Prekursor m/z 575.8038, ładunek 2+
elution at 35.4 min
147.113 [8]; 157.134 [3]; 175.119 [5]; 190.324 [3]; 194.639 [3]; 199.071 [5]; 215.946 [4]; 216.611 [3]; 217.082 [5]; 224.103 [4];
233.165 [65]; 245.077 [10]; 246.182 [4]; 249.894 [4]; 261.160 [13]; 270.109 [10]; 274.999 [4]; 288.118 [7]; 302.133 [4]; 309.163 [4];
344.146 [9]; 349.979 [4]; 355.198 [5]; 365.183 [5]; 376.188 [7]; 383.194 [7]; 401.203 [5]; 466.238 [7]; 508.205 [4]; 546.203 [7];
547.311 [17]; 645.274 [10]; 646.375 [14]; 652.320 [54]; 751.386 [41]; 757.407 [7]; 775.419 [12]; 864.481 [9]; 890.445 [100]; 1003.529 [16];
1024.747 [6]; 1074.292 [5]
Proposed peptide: FLDEVSDVVK - 0.99
PTMs: none; Theoretical neutral mass: 1149.5918 Da; Precursor mass error: +1.1 ppm; Cleavages seen: 7 of 9; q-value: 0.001; Observed mass: 1149.593 Da; Cleavage: one end was not made by the enzyme; Residues whose order the peaks leave open: S6-V8
Labelled peaks:
m/z 147.113: y1
m/z 217.082: int. DE-CO
m/z 233.165: a2
m/z 245.077: int. DE
m/z 246.182: y2
m/z 261.160: b2
m/z 302.133: int. VSD
m/z 344.146: int. DEV
m/z 376.188: b3
m/z 401.203: int. VSDV
m/z 547.311: y5
m/z 646.375: y6
m/z 757.407: y7-H2O
m/z 775.419: y7
m/z 890.445: y8
m/z 1003.529: y9

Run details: Species: Arabidopsis thaliana. Proteolysis was carried out with trypsin.